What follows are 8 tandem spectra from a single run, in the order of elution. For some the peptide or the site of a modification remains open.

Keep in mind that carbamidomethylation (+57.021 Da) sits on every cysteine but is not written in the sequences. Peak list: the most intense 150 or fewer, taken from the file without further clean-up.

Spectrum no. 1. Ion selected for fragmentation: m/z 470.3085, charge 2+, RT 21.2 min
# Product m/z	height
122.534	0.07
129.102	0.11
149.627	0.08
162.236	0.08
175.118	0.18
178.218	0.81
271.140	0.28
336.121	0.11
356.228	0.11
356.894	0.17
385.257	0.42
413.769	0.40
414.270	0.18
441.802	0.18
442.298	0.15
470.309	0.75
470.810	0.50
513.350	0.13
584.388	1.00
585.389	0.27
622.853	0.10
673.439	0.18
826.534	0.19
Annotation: 584.388 (y(5)) | 470.309 (parent 2+) | 470.810 (parent 2+ 13C) | 385.257 (y(3)) | 413.769 (y(6) 2+) | 585.389 (y(5) 13C) | 826.534 (y(6)) | 414.270 (y(6) 2+ 13C) | 175.118 (y(1)) | 513.350 (y(4)) | 356.228 (b(2))
Matches:
* LK[+114.0429]AKPIR	0.95

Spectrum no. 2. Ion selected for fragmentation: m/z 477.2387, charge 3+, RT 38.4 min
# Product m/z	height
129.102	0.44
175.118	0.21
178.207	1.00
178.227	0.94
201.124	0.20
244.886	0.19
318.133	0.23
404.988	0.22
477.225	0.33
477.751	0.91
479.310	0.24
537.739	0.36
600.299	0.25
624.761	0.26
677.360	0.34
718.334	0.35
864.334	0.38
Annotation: 864.334 (y(6)) | 537.739 (y(8) 2+) | 175.118 (y(1))
Matches:
* KINPICNDHYR	0.90

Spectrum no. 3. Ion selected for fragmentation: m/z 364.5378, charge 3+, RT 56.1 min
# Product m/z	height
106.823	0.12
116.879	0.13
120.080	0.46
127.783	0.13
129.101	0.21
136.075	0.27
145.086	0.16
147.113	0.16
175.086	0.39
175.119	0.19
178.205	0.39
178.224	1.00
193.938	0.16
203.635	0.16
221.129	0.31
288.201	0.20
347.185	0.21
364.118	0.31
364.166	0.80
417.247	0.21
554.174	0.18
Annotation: no ion series assigned
Matches: none found

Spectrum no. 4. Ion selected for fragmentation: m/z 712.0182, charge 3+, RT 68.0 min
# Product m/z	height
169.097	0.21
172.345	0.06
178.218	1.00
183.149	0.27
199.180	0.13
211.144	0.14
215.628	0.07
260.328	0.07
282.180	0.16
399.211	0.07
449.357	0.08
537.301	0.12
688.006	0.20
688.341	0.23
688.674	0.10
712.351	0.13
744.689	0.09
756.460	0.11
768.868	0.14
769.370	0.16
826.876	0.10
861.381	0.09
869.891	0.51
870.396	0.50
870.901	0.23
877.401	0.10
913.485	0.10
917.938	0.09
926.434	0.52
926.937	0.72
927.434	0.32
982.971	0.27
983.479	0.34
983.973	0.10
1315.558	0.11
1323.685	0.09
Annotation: no ion series assigned
Matches: no confident match

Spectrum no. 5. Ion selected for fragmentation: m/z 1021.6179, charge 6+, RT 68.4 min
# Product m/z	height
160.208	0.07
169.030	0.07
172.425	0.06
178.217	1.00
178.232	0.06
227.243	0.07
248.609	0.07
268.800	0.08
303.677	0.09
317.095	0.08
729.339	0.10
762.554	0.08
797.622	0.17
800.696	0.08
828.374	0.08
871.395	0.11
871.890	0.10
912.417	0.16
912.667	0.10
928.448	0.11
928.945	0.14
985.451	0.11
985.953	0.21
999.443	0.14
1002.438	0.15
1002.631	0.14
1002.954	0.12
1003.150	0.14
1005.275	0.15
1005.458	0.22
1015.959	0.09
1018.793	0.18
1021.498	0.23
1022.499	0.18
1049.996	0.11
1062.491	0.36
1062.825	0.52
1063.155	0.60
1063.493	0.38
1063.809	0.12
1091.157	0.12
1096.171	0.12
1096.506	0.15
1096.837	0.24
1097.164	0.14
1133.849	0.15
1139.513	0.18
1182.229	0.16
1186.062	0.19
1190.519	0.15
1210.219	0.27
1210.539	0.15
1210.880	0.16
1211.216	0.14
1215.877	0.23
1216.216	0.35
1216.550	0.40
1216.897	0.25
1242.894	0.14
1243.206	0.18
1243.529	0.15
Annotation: no ion series assigned
Matches: unassigned

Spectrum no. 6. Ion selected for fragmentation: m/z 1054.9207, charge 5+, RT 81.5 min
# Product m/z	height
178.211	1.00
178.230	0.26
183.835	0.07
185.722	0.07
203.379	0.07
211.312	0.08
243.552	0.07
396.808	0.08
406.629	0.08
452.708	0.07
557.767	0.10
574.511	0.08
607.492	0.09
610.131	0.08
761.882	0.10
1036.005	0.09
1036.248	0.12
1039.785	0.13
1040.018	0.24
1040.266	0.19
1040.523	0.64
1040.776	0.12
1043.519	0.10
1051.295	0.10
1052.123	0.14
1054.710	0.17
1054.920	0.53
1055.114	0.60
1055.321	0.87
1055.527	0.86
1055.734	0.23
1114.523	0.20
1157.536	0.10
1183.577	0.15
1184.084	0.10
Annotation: no ion series assigned
Matches: unknown

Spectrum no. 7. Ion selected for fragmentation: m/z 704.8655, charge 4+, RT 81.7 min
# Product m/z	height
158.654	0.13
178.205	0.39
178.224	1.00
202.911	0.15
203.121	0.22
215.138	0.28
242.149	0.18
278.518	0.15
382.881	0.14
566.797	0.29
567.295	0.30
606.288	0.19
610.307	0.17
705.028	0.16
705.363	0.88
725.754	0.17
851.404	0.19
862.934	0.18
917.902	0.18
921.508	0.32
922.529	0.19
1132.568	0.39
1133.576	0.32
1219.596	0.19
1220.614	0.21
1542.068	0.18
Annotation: no ion series assigned
Matches: unassigned

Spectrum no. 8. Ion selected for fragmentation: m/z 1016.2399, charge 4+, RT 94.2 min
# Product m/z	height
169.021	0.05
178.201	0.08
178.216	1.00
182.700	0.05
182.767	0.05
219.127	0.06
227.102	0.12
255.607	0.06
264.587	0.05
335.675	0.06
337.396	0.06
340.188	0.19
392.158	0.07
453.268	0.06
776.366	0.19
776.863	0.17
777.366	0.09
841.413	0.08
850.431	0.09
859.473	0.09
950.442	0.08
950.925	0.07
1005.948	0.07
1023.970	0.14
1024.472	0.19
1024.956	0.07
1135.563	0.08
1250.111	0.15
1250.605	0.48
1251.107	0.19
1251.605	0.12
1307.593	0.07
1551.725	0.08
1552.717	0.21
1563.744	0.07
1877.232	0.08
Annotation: no ion series assigned
Matches: unidentified

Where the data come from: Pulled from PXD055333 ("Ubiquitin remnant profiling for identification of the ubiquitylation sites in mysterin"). The sample was prepared from Homo sapiens. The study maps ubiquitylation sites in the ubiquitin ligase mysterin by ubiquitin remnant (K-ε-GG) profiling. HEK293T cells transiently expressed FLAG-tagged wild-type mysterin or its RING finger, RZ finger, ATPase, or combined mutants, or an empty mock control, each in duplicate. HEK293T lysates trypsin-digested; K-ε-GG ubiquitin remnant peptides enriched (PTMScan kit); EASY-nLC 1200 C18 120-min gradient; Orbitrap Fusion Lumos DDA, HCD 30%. The sample: strain: HEK293T; material: cells; genotype: mysterin ATPase mutant (K2426A/K2775A) overexpression; extract: K-ε-GG ubiquitin remnant peptide enrichment. Protein cleavage by trypsin. Spectra were recorded on Orbitrap Fusion Lumos using HCD fragmentation.